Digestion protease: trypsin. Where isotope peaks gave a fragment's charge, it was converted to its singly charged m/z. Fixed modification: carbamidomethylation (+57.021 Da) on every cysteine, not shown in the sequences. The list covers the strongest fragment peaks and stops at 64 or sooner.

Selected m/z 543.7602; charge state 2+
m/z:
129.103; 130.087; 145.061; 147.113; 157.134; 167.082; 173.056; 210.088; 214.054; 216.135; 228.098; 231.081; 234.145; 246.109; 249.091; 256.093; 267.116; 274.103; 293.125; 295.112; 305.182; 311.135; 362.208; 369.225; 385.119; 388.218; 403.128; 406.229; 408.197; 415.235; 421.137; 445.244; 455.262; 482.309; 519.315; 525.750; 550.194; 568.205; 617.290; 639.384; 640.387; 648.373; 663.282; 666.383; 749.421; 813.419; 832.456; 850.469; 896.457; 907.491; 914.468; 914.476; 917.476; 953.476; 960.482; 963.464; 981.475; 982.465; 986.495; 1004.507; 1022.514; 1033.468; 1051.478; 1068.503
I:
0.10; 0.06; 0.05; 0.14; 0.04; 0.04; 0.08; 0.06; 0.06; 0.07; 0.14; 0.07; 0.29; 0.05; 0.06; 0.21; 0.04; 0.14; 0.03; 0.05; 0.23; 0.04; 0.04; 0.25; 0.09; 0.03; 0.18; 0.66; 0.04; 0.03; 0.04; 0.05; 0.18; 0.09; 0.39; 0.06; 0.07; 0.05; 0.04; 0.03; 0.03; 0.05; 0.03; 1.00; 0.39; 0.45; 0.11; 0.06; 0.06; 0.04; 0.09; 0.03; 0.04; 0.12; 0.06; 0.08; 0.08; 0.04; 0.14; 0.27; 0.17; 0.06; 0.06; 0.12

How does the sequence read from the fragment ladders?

The precursor at m/z 543.7602, charge 2+, has a neutral mass of 1085.506 Da.

We read the y series from the C-terminus, starting from water plus a proton (19.018):
y1 147.113: +128.095 = K
y2 234.145: +87.032 = S
y3 305.182: +71.037 = A
y4 406.229: +101.047 = T
y5 519.315: +113.086 = L/I
y6 666.383: +147.068 = F
y7 813.419: +147.036 = M(+15.99)
y8 914.468: +101.049 = T
Mass difference, last y ion to MH+: 172.05 = a gap that may be D + G (this step gives no order)

b fragments, read from the N-terminus, starting with one proton (1.007):
b2 173.056: +172.049 = a gap that may be D + G (this step gives no order)
b3 274.103: +101.047 = T
b4 421.137: +147.034 = M(+15.99)
b5 568.205: +147.068 = F

These singly charged ions give only part of the sequence: <gap 172.049>TM[Oxidation]FLTASK. L is written for L/I.

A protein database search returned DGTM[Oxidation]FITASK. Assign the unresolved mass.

DG weighs 172.048, for the gap of 172.049.
Whole peptide: calculated 1085.506 Da, measured 1085.506.

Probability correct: 99%
Annotation: {"147.11": "y1", "234.15": "y2", "305.18": "y3", "406.23": "y4", "519.32": "y5", "666.38": "y6", "813.42": "y7", "914.47": "y8", "173.06": "b2", "274.10": "b3", "421.14": "b4", "568.21": "b5", "129.10": "y1-H2O", "130.09": "y1-NH3", "216.14": "y2-H2O", "388.22": "y4-H2O", "648.37": "y6-H2O", "749.42": "y7-CH4SO", "850.47": "y8-CH4SO", "896.46": "y8-H2O", "907.49": "y9-CH4SO", "953.48": "y9-H2O", "256.09": "b3-H2O", "403.13": "b4-H2O", "550.19": "b5-H2O", "617.29": "b6-CH4SO", "663.28": "b6-H2O", "145.06": "a2", "246.11": "a3", "231.08": "internal-TM[Oxidation]-H2O", "249.09": "internal-TM[Oxidation]", "267.12": "internal-M[Oxidation]F-CO", "295.11": "internal-M[Oxidation]F", "362.21": "internal-FIT", "408.20": "internal-M[Oxidation]FI"}